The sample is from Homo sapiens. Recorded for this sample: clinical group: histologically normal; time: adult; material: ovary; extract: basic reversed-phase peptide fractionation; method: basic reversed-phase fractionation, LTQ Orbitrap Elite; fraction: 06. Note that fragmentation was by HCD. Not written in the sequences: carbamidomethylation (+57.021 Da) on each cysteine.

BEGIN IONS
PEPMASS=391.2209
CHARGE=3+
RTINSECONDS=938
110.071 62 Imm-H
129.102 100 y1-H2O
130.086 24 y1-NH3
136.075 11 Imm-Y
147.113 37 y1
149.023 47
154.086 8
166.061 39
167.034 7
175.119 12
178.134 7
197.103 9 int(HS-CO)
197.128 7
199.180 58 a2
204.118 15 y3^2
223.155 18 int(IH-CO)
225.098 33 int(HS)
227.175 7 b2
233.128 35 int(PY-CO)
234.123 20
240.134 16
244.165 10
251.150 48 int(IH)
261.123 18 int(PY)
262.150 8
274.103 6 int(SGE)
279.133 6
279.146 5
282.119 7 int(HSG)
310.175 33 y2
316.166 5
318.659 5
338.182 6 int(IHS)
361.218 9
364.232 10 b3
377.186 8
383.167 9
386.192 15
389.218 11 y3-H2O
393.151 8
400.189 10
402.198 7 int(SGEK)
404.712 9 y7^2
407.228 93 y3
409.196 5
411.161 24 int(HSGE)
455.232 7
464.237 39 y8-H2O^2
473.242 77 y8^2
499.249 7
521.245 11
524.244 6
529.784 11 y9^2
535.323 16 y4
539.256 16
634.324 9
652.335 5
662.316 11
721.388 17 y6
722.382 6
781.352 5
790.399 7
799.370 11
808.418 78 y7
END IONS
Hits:
1) IIHSGEKPYK (0.50)
2) LIHSGEKPYK (0.50)
Observed mass: 1170.641 Da